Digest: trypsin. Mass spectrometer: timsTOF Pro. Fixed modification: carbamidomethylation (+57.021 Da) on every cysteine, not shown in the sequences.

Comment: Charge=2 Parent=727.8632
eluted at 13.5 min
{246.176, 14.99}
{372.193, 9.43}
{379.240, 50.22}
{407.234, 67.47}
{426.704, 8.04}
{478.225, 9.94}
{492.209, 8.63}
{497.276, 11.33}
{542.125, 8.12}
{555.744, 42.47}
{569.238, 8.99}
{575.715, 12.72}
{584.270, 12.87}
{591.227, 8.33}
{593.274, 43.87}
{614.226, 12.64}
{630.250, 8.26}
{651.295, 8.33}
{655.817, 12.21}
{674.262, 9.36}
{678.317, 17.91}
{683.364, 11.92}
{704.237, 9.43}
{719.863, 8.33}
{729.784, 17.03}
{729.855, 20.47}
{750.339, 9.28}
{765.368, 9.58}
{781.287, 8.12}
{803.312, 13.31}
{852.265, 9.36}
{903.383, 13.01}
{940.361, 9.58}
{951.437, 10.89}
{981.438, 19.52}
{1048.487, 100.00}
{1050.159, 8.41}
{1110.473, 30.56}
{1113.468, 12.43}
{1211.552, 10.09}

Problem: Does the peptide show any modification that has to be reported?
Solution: No, none to report.

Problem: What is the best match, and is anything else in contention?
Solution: {"VGIHPTCSEEVVK": "almost certain"}

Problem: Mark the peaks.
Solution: 246.176 -> y2 +VK, 951.437 -> y8, 1048.487 -> y9 +P, 593.274 -> y10(2+) +H, 678.317 -> y12(2+) +GI, 407.234 -> b4, 765.368 -> b7 +PTC, 426.704 -> b8(2+) +S, 981.438 -> b9 +E, 1110.473 -> b10 +E, 555.744 -> b10(2+), 584.270 -> y10-H2O(2+), 379.240 -> a4

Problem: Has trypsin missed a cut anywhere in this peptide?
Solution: None were missed.

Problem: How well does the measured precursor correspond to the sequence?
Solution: Referenced to the computed m/z of 727.8690, the error is -8.0 ppm.

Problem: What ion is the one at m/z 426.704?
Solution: The peak at m/z 426.704 is the ion b8(2+), which here means the first 8 residues (VGIHPTCS), charge 2+.

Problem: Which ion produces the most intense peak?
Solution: m/z: 1048.487 | Ion: y9 | Description: the last 9 residues (PTCSEEVVK), charge 1+